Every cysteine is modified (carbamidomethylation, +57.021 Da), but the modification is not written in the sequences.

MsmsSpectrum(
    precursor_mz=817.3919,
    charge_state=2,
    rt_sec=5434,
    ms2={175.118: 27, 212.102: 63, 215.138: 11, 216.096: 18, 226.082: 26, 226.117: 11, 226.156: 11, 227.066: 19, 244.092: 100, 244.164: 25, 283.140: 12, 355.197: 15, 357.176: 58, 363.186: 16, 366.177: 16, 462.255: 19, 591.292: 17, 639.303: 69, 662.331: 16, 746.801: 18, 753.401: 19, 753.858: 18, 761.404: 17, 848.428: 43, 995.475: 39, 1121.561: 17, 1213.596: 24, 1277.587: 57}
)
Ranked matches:
* QDLPNAM(+15.99)SVAEVTDK, probability 99%
Mods: oxidation on M7
Calculated monoisotopic mass: 1632.7665 Da
Mass error: +1.7 ppm
Intensity explained: 77%
Backbone bonds with an ion: 9 of 14
Assignments: 244.09 b2, 639.30 b6, 212.10 internal PN, 357.18 b3, 1277.59 y12, 848.43 y8, 995.48 y9, 226.08 b2-H2O, 1213.60 y12-CH4SO, 462.26 y4, 227.07 b2-NH3, 216.10 a2, 761.40 y7, 591.29 y5, 662.33 y6, 363.19 y3, 283.14 internal PNA

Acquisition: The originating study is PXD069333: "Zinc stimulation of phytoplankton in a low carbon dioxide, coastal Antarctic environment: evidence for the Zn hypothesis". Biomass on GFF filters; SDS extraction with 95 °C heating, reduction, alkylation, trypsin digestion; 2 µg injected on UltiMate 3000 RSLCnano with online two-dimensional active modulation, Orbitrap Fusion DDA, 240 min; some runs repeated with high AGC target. Recorded for this sample: organism: marine phytoplankton community (marine metagenome); material: seawater particulate biomass on GFF filter; setting: coastal Antarctic surface ocean, shipboard incubation. The peptides come from proteins digested with trypsin. Measurements were performed with Orbitrap Fusion as the instrument.